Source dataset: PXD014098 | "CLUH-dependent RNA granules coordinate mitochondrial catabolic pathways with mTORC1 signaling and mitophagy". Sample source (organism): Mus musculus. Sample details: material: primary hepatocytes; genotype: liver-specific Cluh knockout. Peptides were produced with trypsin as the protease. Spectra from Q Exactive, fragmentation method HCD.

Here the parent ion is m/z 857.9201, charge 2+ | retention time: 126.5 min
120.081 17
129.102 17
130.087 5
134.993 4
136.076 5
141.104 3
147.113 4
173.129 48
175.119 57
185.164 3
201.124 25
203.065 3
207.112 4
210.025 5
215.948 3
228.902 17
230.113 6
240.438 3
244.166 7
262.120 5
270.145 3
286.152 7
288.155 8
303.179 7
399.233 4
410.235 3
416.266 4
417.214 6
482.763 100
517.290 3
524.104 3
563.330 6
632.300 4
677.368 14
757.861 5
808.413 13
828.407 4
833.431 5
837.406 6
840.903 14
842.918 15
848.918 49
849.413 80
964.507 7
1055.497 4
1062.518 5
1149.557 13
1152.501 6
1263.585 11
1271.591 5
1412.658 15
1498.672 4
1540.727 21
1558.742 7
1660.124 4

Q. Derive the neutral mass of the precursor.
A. The m/z less the proton mass (1.00728), all multiplied by 2, is 1713.826 Da.

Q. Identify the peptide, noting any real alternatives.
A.
1) SLSFNSDRMNFLQR - 0.99

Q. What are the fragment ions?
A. 482.763 (y7^2+) | 849.413 (prec-17^2+) | 175.119 (y1) | 848.918 (prec-18^2+) | 173.129 (a2) | 201.124 (b2) | 1540.727 (b13) | 120.081 (immonium F) | 1412.658 (b12) | 677.368 (y5) | 1149.557 (y9-17) | 808.413 (y6) | 1263.585 (y10-17) | 288.155 (b3) | 286.152 (y2-17) | 964.507 (y7) | 303.179 (y2) | 1152.501 (b10) | 417.214 (b4-18) | 563.330 (y4) | 262.120 (FN internal) | 757.861 (y12^2+) | 1062.518 (y8-17) | 632.300 (y10-17^2+) | 416.266 (y3) | 399.233 (y3-17) | 270.145 (b3-18) | 203.065 (SD internal)

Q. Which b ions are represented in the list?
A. b2, b3, b10, b12 and b13.

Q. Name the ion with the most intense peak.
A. For m/z 482.763, the assignment is y7^2+: the last 7 residues (RMNFLQR), charge 2+.

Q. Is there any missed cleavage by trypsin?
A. Yes: after R8 (1 in all).